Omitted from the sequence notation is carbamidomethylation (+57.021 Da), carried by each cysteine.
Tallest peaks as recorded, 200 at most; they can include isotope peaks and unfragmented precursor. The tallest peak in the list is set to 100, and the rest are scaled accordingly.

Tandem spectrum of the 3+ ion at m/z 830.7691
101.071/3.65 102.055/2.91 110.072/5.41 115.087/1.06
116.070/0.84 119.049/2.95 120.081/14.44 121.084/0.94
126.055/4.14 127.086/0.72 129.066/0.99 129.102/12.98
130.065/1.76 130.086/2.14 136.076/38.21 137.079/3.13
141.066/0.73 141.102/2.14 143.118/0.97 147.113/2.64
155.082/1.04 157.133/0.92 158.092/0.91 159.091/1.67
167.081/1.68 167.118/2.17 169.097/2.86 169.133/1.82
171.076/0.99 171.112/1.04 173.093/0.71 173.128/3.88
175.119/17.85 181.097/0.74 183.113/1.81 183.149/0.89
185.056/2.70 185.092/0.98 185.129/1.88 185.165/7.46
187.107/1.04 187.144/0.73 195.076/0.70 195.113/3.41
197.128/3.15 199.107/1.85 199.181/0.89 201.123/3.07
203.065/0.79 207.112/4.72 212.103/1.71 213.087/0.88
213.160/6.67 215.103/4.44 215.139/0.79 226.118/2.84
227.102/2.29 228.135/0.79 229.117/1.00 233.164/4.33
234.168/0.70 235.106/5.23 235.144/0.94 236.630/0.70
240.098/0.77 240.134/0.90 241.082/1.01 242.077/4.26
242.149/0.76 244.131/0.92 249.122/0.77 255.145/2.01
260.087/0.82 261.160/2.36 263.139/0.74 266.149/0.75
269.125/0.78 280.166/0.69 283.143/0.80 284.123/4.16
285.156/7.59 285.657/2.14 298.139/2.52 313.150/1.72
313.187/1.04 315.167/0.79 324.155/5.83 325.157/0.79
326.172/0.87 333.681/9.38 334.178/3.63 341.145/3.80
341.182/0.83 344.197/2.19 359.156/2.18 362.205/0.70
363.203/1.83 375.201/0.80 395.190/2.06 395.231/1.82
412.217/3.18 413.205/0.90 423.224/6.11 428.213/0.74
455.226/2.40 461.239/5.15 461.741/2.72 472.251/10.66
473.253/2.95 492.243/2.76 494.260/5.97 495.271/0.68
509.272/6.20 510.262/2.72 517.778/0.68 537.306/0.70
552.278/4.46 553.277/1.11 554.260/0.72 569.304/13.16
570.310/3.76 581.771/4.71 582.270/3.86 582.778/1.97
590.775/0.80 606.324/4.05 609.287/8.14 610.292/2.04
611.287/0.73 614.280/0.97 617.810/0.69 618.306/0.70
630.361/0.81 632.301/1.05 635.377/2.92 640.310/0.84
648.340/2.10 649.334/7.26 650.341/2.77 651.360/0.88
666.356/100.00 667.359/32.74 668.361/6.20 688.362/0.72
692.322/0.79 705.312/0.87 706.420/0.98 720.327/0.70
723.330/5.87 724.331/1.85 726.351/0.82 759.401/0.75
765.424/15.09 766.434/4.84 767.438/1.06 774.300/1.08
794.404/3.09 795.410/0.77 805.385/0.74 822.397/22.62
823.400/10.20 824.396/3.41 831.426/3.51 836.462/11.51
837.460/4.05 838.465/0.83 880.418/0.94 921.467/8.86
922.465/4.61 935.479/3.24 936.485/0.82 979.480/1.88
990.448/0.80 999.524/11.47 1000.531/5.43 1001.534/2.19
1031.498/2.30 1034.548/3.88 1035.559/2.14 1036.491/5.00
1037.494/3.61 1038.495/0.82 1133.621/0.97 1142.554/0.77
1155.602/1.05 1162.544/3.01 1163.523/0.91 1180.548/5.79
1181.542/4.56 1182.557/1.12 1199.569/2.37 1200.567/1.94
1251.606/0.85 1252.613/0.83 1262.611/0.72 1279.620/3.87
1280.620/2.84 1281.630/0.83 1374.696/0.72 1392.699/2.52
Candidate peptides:
  VLPPEVADGGVVDSGVYAVPPPAER | 0.99
Modified residues: none | Theoretical neutral mass: 2489.2802 Da | Precursor error: +2.1 ppm | Matched intensity: 63% | Cleavages seen: 14 of 24 | Source protein: Breast cancer anti-estrogen resistance protein 1 (BCAR1, P56945) | Residues: 394-418 | Protein's organism: Homo sapiens | Neutral mass: 2489.285 Da | Residues whose order the peaks leave open: V1-L2, P3-V6, A7-G10, D13-G15, A23-E24
Assigned peaks: 102.055 [Imm-E] | 136.076 [Imm-Y] | 137.079 [Imm-Y isotope] | 141.102 [int(PA-CO)] | 143.118 [int(VA-CO)] | 158.092 [y1-NH3] | 167.118 [int(PP-CO)] | 169.097 [int(PA)] | 169.133 [int(VP-CO)] | 171.112 [int(VA)] | 175.119 [y1] | 185.056 [int(DS-H2O)] | 185.165 [a2] | 187.107 [int(VD-CO)] | 195.113 [int(PP)] | 197.128 [int(VP)] | 199.107 [int(PE-CO)] | 201.123 [int(EV-CO)] | 203.065 [int(DS)] | 207.112 [int(YA-CO)] | 213.160 [b2] | 215.103 [int(VD)] | 226.118 [int(SGV-H2O)] | 227.102 [int(PE)] | 229.117 [int(EV)] | 235.106 [int(YA)] | 235.144 [int(VY-CO)] | 236.630 [y4 2+] | 242.077 [int(DSG-H2O)] | 244.131 [int(SGV)] | 260.087 [int(DSG)] | 263.139 [int(VY)] | 266.149 [int(PPA)] | 285.156 [y5 2+] | 285.657 [y5 2+ isotope] | 298.139 [int(PAE)] | 313.187 [int(GGVV)] | 324.155 [int(PPE)] | 325.157 [int(PPE) isotope] | 326.172 [int(PEV)] | 333.681 [y6 2+] | 334.178 [int(VYA)] | 359.156 [int(VDSG)] | 363.203 [int(PPPA)] | 375.201 [y3] | 395.190 [int(PPAE)] | 423.224 [int(PPEV)] | 455.226 [y4-NH3] | 472.251 [y4] | 473.253 [y4 isotope] | 492.243 [int(PPPAE)] | 494.260 [int(PPEVA)] | 552.278 [y5-NH3] | 553.277 [y5-NH3 isotope] | 569.304 [y5] | 570.310 [y5 isotope] | 609.287 [int(PPEVAD)] | 610.292 [int(PPEVAD) isotope] | 635.377 [b6] | 648.340 [y6-H2O] | 649.334 [y6-NH3] | 650.341 [y6-NH3 isotope] | 666.356 [y6] | 667.359 [y6 isotope] | 668.361 [y6 2nd isotope] | 765.424 [y7] | 766.434 [y7 isotope] | 767.438 [y7 2nd isotope] | 836.462 [y8] | 837.460 [y8 isotope] | 838.465 [y8 2nd isotope] | 935.479 [b10] | 936.485 [b10 isotope] | 999.524 [y9] | 1000.531 [y9 isotope] | 1001.534 [y9 2nd isotope] | 1034.548 [b11] | 1035.559 [b11 isotope] | 1133.621 [b12] | 1374.696 [b15-H2O] | 1392.699 [b15]

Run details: The sample analysed here came from Homo sapiens. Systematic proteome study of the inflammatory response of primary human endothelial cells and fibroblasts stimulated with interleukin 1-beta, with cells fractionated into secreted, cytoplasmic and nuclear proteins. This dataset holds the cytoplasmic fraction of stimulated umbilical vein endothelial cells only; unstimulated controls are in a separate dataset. The sample: strain: HUVEC (primary human umbilical vein endothelial cells); material: endothelial cells; treatment: interleukin 1-beta; extract: cytoplasmic fraction; method: Q Exactive, data-dependent acquisition, label-free. Digestion: trypsin. Dissociation method: HCD.